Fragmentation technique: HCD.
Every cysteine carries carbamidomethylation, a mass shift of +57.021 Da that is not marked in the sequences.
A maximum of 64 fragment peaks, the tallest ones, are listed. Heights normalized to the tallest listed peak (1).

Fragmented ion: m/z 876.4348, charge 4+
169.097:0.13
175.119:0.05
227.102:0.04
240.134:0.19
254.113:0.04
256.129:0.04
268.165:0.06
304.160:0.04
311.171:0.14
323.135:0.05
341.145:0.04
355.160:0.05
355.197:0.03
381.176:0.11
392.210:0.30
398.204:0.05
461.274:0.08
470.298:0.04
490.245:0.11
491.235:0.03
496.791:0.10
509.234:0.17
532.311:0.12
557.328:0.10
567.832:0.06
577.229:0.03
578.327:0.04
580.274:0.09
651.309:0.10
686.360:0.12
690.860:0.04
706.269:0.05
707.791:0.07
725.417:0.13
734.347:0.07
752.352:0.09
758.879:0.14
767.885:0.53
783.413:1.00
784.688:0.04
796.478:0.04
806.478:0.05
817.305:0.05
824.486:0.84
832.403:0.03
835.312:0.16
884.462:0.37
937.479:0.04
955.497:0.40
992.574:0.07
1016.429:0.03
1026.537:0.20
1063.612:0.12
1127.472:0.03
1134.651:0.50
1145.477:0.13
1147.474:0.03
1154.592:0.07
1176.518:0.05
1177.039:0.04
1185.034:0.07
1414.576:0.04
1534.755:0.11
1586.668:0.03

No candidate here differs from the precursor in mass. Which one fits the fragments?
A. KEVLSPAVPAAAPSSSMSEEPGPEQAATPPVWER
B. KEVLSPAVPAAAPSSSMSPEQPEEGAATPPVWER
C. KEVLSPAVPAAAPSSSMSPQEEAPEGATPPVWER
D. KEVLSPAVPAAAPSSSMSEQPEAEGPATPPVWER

A; KEVLSPAVPAAAPSSSMSEEPGPEQAATPPVWER.

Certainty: almost certain, 99%
Assignments:
169.10 PA internal
175.12 y1
227.10 EP internal
240.13 b2-H2O
256.13 SPA internal
268.17 PAV internal
304.16 y2
311.17 PAAA internal
355.16 PEQ internal
355.20 SPAV internal
381.18 EPGP internal
392.21 y6++
461.27 b9++
470.30 b4
490.25 y3
496.79 b10++
509.23 PGPEQ internal
532.31 b11++
557.33 b5
567.83 b12++
577.23 PSSSMS internal
580.27 PGPEQA internal
686.36 y5
725.42 b7
758.88 y14-H2O++
767.89 y14++
783.41 y6
806.48 b8-H2O
824.49 b8
832.40 y15++
884.46 y7
937.48 y8-H2O
955.50 y8
992.57 b10
1026.54 y9
1063.61 b11
1134.65 b12
1154.59 y10
1176.52 y22-NH3++
1185.03 y22++
1534.76 y14